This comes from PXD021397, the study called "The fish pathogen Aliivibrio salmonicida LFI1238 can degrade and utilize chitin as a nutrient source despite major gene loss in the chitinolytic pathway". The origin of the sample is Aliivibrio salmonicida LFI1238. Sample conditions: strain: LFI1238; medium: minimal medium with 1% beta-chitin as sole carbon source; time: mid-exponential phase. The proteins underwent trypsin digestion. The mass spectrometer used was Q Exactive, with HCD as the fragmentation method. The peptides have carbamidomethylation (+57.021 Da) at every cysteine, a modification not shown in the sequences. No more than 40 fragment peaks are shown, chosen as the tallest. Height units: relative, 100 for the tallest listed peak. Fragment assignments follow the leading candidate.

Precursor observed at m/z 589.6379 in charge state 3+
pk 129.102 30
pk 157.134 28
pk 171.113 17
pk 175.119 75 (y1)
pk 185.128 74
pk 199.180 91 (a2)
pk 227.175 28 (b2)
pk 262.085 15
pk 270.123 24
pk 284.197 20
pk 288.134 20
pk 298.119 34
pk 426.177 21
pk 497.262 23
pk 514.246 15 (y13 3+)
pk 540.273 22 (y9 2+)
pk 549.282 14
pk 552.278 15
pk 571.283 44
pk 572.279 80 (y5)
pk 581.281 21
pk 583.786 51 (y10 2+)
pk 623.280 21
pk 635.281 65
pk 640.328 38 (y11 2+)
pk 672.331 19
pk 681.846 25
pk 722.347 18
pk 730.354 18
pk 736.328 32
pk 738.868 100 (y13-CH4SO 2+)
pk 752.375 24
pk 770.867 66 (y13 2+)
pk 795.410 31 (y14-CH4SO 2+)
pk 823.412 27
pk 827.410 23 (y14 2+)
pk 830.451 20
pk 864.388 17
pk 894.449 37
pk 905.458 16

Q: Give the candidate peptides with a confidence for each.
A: ILNM[Oxidation]ISHRVDAPNDR - almost certain
Probably co-isolated: IAVAAGSM[Oxidation]WKK, 2+, precursor 589.32. Ions: 185.128 [b2]; 284.197 [b3]; 752.375 [y6]; 823.412 [y7]; 894.449 [y8]